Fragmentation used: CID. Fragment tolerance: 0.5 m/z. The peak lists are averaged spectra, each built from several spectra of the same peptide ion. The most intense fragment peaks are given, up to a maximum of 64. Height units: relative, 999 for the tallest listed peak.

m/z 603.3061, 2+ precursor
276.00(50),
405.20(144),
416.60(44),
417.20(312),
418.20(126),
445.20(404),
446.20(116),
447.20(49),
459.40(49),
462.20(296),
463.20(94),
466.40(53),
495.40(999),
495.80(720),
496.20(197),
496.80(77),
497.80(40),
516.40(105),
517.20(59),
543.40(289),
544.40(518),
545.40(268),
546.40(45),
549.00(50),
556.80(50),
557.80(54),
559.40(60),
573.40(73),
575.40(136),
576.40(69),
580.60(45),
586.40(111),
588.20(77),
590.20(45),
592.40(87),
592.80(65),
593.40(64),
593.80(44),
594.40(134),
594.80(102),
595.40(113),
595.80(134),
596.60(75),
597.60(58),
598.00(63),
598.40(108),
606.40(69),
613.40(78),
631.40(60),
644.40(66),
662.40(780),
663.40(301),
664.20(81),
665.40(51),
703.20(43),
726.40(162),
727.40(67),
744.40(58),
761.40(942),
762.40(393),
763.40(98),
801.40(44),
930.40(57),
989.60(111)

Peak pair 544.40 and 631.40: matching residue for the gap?
gap=87.00; residue=serine (S); residue mass=87.03

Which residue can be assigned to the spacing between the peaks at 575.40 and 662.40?
The difference is 87.00, which corresponds to serine (S), residue mass 87.03.

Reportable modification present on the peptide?
Yes, it bears cyclisation to pyroglutamate on Q1.

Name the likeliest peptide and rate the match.
Q[-17.0265]YGIVSIGEEK
ID confidence: 99%
Other contenders: none found

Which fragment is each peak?
y3+: 405.20
a4+: 417.20
b4+: 445.20
b4+ isotope: 446.20
y4+: 462.20
y4+ isotope: 463.20
y9++: 466.40
b5+: 544.40
y5+: 575.40
y5+ isotope: 576.40
precursor-H2O++: 594.40
b6+: 631.40
y6-H2O+: 644.40
y6+: 662.40
y6+ isotope: 663.40
b7-H2O+: 726.40
y7+: 761.40
y7+ isotope: 762.40
b8+: 801.40
b9+: 930.40